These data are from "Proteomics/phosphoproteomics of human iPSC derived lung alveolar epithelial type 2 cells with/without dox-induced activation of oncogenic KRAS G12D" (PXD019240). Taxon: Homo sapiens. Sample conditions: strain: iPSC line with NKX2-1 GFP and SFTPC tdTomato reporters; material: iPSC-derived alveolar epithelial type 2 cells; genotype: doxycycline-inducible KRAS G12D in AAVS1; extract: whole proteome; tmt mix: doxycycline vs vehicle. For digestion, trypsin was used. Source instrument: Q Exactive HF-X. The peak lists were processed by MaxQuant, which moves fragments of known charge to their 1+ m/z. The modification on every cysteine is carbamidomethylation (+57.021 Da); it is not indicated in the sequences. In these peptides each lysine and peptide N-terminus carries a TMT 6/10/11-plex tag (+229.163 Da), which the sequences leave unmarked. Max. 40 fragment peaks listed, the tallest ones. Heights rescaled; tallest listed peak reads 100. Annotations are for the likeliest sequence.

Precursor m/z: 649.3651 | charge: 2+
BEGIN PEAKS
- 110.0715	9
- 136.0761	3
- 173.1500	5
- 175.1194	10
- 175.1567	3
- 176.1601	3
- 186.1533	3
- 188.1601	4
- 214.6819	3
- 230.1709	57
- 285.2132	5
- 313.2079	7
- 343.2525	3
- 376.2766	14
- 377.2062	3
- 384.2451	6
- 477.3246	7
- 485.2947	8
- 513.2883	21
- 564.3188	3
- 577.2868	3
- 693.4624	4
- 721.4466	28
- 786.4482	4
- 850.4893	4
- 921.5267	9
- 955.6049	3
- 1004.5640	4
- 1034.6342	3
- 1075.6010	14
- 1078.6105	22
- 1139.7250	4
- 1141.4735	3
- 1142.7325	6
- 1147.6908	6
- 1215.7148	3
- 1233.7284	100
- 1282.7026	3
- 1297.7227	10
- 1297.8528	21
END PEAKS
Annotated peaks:
230.1709	whole tag
376.2766	y1
377.2062	b1
384.2451	b2-CH4SO
477.3246	y2
513.2883	b3-CH4SO
577.2868	b3
721.4466	y4
850.4893	y5
921.5267	y6
1297.7227	precursor
Candidate: M[Oxidation]AEPFTK
Match confidence: 99%
Modified residues: oxidation on M1 | Chemical formula: C53[13C]8H98N10[15N]2O16S | Theoretical neutral mass: 1296.7154 Da | Matched intensity: 38% | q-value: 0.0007 | Observed mass: 1296.716 Da